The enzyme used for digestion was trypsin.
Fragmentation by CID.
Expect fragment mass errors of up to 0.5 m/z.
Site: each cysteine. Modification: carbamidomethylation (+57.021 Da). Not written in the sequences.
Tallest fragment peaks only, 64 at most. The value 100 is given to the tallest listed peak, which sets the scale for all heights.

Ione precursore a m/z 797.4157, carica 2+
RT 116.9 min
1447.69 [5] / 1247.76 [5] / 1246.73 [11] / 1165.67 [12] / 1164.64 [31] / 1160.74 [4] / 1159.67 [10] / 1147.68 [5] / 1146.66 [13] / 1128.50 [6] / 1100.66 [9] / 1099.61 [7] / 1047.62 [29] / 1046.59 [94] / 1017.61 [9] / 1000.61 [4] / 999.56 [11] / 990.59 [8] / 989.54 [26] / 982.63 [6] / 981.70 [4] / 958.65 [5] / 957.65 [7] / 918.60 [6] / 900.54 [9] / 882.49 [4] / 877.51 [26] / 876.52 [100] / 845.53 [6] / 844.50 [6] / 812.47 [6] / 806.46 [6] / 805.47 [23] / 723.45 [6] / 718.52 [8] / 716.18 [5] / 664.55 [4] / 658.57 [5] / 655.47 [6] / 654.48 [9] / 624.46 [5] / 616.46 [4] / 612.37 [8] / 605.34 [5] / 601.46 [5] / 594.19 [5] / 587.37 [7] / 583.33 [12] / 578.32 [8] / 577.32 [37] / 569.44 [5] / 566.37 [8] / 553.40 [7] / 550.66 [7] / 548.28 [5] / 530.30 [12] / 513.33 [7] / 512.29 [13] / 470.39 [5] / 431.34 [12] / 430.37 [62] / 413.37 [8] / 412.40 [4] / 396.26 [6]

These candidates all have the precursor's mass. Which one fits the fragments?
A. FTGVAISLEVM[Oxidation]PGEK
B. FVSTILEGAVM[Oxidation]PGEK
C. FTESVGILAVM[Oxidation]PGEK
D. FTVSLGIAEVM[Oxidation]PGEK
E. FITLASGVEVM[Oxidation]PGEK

FTVSLGIAEVM[Oxidation]PGEK, choice D. Matched b and y ions by option: 8 for A, 10 for B, 7 for C, 16 for D and 9 for E.

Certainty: confident
Matched peaks: 430.37 y4, 577.32 y5, 805.47 y7, 876.52 y8, 989.54 y9, 1046.59 y10, 1159.67 y11, 1246.73 y12, 548.28 b5, 605.34 b6, 718.52 b7, 918.60 b9, 1017.61 b10, 1164.64 b11, 1447.69 b14, 413.37 y4-NH3, 530.30 b5-H2O, 587.37 b6-H2O, 900.54 b9-H2O, 999.56 b10-H2O, 1146.66 b11-H2O, 431.34 y4 isotope, 578.32 y5 isotope, 806.46 y7 isotope, 877.51 y8 isotope, 990.59 y9 isotope, 1000.61 b10-H2O isotope, 1047.62 y10 isotope, 1147.68 b11-H2O isotope, 1160.74 y11 isotope, 1165.67 b11 isotope, 1247.76 y12 isotope